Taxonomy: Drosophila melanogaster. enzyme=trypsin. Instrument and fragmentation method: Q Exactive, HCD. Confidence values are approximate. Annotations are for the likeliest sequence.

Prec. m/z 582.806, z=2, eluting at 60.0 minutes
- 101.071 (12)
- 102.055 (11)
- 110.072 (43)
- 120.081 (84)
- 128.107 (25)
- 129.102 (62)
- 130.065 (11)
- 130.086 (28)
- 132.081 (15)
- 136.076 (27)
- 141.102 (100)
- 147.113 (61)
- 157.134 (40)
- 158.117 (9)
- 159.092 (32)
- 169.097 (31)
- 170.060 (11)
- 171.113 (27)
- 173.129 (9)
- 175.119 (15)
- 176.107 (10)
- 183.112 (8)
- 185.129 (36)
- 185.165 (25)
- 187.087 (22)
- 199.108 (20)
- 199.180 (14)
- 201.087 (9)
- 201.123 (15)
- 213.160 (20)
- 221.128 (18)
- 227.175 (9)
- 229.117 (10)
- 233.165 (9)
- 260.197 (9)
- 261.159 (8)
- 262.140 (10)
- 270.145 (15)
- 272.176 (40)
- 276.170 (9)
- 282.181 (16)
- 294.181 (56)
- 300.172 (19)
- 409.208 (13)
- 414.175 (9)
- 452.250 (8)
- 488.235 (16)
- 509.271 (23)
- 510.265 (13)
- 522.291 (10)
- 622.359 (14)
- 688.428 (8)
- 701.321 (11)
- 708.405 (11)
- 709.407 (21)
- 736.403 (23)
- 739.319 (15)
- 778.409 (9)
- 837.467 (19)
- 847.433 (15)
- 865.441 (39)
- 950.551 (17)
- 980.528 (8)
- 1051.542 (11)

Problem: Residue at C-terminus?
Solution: K, that is, lysine.

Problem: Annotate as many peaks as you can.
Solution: 147.113 is y1 +K, 294.181 is y2 +F, 452.250 is y4 +GT, 509.271 is y5 +G, 622.359 is y6 +L, 736.403 is y7 +N, 865.441 is y8 +E, 300.172 is b2 +LW, 129.102 is y1-H2O, 130.086 is y1-NH3, 276.170 is y2-H2O, 847.433 is y8-H2O, 272.176 is a2, 102.055 is imm. E, 120.081 is imm. F, 159.092 is imm. W

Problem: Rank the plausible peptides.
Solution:
1) LWENLGGTFK - 99%